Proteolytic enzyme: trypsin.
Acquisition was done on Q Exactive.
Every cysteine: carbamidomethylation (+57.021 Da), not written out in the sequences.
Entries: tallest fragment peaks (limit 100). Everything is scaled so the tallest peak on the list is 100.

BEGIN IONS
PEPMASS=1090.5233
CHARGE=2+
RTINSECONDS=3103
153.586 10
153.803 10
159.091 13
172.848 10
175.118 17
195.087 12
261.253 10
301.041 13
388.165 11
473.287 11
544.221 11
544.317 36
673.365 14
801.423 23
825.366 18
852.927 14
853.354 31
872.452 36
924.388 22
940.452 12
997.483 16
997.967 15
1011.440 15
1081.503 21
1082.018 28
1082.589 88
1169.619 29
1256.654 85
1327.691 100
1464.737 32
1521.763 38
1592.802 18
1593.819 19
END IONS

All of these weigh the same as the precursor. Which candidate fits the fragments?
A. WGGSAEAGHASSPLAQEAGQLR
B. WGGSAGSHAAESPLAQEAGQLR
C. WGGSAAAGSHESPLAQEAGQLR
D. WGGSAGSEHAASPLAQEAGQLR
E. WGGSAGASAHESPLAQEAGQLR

WGGSAEAGHASSPLAQEAGQLR, choice A. Tally of matched b and y ions: 18 for A, 12 for B, 12 for C, 12 for D and 13 for E.

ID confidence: 0.99
Fragment assignments:
159.091 imm W
175.118 y1
195.087 internal-GH
388.165 b4
473.287 y4
544.317 y5
673.365 y6
801.423 y7
853.354 b9
872.452 y8
924.388 b10
940.452 y19²⁺
997.483 y21²⁺
1082.018 parent-NH3²⁺
1082.589 y10
1169.619 y11
1256.654 y12
1327.691 y13
1464.737 y14
1521.763 y15
1592.802 y16
1593.819 y16 M+1